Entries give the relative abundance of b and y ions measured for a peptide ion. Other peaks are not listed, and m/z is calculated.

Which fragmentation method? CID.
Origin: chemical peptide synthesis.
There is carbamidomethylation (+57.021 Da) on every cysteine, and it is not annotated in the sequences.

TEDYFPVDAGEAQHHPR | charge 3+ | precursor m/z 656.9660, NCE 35
205.119 1 y3++
231.098 71 b2+
272.172 35 y2+
337.678 3 y5++
346.124 57 b3+
373.196 8 y6++
409.231 25 y3+
466.228 8 y8++
501.747 36 y9++
509.188 34 b4+
546.290 12 y4+
559.260 23 y10++
608.794 20 y11++
674.348 12 y5+
730.855 304 y13++
745.385 20 y6+
753.309 2 b6+
780.834 3 b14++
812.387 180 y14++
849.363 12 b15++
852.377 2 b7+
869.900 999 y15++
874.428 8 y7+
931.449 12 y8+
934.422 15 y16++
967.404 3 b8+
1002.486 13 y9+
1038.442 3 b9+
1095.463 2 b10+
1117.513 8 y10+
1216.582 2 y11+
1224.505 1 b11+
1313.635 1 y12+
1560.660 1 b14+

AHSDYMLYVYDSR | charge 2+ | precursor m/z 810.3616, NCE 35
262.151 326 y2+
296.135 57 b3+
353.137 2 b6++
377.178 72 y3+
411.162 88 b4+
458.232 4 y7++
491.210 8 b8++
540.241 326 y4+
574.226 169 b5+
605.284 9 y9++
622.276 17 b10++
639.310 366 y5+
679.790 24 b11++
705.266 315 b6+
706.314 107 y11++
723.306 17 b12++
774.843 174 y12++
802.373 999 y6+
818.350 253 b7+
915.457 408 y7+
981.413 319 b8+
1046.498 342 y8+
1080.482 376 b9+
1209.561 225 y9+
1243.545 110 b10+
1324.588 301 y10+
1358.572 312 b11+
1411.620 959 y11+
1445.604 33 b12+
1548.679 1 y12+

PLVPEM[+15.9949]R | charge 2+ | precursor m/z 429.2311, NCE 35
175.119 6 y1+
211.144 484 b2+
274.628 9 y4++
310.213 453 b3+
322.154 74 y2+
324.163 37 y5++
380.705 11 y6++
407.265 16 b4+
451.197 8 y3+
536.308 47 b5+
548.250 999 y4+
647.318 436 y5+
683.343 7 b6+
760.402 33 y6+